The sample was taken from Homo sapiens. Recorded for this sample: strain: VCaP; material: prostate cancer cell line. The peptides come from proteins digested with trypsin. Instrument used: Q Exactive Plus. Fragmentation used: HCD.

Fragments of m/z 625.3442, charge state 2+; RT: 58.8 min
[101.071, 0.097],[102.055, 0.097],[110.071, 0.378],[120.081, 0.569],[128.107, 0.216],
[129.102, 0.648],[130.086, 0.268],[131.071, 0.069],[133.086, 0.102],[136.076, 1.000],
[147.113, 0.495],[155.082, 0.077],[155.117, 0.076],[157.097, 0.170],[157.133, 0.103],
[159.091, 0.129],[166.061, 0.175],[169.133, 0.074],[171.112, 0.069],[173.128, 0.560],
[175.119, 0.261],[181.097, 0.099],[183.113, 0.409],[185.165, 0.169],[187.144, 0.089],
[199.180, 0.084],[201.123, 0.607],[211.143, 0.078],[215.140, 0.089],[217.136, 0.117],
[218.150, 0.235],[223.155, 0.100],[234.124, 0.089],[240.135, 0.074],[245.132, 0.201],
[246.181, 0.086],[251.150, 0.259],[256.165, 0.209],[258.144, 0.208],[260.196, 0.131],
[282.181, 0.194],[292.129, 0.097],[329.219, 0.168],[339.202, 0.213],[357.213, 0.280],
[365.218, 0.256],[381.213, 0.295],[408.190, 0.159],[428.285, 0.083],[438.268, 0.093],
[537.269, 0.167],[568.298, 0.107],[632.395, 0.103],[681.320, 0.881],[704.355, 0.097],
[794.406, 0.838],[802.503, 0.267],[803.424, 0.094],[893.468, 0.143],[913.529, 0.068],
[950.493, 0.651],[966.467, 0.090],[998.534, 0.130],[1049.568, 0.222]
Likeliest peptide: VTVGVIGSGDFAK, 0.99
Mass error: +2.0 ppm
Intensity explained: 59%
Backbone bonds with an ion: 9 of 12
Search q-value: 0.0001
Protein match: Metalloreductase STEAP2 (STEAP2, Q8NFT2)
Protein positions: 31-43
What each peak is:
147.113  y(1)
218.150  y(2)
365.218  y(3)
537.269  y(5)
681.320  y(7)
794.406  y(8)
893.468  y(9)
950.493  y(10)
1049.568  y(11)
201.123  b(2)
357.213  b(4)
129.102  y(1)-18
130.086  y(1)-17
183.113  b(2)-18
282.181  b(3)-18
339.202  b(4)-18
438.268  b(5)-18
173.128  a(2)
329.219  a(4)
157.097  int VG
171.112  int IG
240.135  int TVG-18
256.165  int VGV
258.144  int TVG
120.081  immonium F